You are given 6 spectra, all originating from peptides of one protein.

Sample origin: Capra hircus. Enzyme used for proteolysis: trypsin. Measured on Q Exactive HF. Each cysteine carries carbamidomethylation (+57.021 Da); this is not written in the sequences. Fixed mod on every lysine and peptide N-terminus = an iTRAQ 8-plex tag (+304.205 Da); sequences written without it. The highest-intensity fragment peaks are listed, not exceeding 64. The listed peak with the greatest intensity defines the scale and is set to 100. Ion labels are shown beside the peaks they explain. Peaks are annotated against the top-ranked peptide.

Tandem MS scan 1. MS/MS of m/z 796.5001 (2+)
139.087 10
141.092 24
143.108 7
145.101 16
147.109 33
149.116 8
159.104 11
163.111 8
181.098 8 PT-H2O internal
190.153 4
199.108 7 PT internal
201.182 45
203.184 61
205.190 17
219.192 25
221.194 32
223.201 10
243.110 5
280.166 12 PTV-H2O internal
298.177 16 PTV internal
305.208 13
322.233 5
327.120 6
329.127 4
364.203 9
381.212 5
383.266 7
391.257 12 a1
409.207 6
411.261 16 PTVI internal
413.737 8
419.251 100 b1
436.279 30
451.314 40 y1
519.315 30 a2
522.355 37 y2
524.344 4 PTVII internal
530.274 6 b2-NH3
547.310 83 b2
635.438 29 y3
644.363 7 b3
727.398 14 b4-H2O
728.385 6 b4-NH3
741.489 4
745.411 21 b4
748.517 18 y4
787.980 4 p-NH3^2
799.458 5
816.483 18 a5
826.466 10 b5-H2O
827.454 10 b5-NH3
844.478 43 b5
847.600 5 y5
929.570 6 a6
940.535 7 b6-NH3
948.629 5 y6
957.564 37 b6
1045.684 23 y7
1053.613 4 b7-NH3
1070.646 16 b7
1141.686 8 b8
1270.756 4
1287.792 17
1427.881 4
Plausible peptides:
1. NQPTVIIAK: confident, 99%

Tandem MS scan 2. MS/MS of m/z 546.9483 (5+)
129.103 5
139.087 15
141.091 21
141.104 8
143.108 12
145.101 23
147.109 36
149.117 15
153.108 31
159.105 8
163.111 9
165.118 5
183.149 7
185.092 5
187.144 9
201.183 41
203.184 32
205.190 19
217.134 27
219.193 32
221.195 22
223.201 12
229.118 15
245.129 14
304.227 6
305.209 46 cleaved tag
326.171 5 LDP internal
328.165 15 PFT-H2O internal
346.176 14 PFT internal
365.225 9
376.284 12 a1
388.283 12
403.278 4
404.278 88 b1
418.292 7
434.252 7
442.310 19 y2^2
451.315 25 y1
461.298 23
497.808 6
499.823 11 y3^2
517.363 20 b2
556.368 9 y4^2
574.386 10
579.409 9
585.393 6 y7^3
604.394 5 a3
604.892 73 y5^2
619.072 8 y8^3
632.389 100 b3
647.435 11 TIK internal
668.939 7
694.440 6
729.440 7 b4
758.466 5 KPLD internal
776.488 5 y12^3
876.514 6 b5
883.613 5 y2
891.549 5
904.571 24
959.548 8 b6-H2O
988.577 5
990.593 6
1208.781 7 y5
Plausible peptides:
1. VLDPFTIKPLDKK: confident, 99%

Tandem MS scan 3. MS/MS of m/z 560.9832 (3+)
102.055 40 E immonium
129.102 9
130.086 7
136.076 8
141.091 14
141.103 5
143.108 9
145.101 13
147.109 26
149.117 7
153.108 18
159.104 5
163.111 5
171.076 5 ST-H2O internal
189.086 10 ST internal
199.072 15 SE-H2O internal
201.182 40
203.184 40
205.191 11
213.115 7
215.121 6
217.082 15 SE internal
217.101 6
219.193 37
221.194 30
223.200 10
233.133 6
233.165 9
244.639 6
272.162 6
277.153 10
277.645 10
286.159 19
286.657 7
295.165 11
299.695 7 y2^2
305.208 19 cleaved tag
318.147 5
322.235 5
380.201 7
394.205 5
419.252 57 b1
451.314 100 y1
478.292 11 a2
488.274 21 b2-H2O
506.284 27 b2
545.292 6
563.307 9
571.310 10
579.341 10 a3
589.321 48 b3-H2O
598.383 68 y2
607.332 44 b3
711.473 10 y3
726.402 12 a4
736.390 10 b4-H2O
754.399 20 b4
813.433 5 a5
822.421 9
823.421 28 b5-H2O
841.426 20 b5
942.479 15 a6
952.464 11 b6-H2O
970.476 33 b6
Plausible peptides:
1. NSTFSELFK: confident, 99%

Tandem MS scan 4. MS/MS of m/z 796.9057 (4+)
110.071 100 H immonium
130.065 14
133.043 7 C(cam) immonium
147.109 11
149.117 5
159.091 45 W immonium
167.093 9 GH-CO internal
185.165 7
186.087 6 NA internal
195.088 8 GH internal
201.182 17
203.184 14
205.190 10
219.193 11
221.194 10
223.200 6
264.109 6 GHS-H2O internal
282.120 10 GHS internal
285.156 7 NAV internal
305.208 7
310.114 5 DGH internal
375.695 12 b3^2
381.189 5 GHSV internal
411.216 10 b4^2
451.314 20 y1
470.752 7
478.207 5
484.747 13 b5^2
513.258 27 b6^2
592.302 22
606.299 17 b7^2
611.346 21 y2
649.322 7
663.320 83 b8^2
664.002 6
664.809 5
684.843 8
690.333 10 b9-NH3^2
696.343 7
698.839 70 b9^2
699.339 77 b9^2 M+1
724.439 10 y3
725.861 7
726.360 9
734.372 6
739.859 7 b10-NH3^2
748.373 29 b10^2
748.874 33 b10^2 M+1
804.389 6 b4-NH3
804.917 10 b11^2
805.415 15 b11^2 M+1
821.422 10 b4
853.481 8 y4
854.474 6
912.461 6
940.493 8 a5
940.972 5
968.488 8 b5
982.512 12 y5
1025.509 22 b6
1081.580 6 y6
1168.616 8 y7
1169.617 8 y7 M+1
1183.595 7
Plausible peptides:
1. RCEAFGWNAVIVDGHSVEELCK: confident, 99%

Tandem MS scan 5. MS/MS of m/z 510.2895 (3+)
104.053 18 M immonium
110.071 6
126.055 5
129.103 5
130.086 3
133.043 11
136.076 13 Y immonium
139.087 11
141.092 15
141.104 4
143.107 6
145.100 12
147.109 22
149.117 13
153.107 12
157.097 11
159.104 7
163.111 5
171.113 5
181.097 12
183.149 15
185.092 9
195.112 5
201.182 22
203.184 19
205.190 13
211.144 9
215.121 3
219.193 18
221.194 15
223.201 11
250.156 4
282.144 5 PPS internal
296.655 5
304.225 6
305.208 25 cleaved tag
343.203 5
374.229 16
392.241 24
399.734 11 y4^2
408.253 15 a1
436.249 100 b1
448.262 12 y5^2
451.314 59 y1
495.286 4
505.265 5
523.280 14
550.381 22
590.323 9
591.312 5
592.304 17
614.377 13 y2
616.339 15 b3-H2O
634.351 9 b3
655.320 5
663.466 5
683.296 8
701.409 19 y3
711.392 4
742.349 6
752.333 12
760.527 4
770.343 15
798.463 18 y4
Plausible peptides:
1. MPTPPSYK: confident, 99%

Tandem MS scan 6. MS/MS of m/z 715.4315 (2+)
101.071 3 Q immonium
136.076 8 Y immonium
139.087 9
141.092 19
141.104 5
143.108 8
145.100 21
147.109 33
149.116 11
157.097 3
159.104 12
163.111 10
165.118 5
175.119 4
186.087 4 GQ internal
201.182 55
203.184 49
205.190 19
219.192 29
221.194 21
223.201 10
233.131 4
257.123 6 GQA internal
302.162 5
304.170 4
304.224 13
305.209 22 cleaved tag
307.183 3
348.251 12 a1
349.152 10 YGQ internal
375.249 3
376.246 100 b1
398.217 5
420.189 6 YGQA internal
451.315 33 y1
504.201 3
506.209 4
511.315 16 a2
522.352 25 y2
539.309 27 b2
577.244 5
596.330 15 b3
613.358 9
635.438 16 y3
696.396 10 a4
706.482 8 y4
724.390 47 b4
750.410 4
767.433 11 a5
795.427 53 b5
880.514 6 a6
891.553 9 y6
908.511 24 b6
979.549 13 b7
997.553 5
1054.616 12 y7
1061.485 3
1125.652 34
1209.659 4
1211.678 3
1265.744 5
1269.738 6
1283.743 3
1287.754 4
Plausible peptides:
1. AYGQALAK: confident, 99%

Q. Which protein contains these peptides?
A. Transketolase (TKT, A0A8C2SJN3).

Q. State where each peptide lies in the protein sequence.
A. RCEAFGWNAVIVDGHSVEELCK (205-226), NQPTVIIAK (233-241), MPTPPSYK (303-310), AYGQALAK (320-327), NSTFSELFK (344-352), VLDPFTIKPLDKK (531-543).

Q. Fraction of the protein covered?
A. Residues covered: 69; residues in the protein: 638; coverage: 11%.